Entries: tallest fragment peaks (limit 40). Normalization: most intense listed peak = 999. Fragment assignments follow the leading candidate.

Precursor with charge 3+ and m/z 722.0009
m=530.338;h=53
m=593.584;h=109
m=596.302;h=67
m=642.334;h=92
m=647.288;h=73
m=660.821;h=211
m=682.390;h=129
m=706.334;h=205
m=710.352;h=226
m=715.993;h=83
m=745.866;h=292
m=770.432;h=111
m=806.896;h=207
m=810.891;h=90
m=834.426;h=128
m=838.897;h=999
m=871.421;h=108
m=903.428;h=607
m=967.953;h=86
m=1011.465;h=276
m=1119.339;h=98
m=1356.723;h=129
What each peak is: 706.334 -> y8 | 834.426 -> y9 +K | 596.302 -> y12 2+ +EEV | 660.821 -> y13 2+ +E | 710.352 -> y14 2+ +V | 745.866 -> y15 2+ +A | 838.897 -> y17 2+ +GE | 903.428 -> y18 2+ +E | 967.953 -> y19 2+ +E | 1011.465 -> y20 2+ +S | 642.334 -> y8-CH4SO | 770.432 -> y9-CH4SO | 871.421 -> y18-CH4SO 2+ | 715.993 -> p-H2O 3+
Assignment: AASEEGEAVEEEVKGGGGM[Oxidation]VGR
Assignment confidence: 90%
Elemental formula: C86H142N26O37S | Calculated monoisotopic mass: 2162.9750 Da | Mass error: +2.7 ppm | Intensity explained: 80% | Order not shown by the fragments: G6-E7, E11-V13, G15-R22

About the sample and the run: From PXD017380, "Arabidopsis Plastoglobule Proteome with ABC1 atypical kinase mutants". organism=Arabidopsis thaliana. The sample: strain: Col-0; time: 2.5 weeks growth; medium: soil, 16 hour photoperiod. The protein sample was treated with trypsin for digestion. The instrument in this experiment was Q Exactive.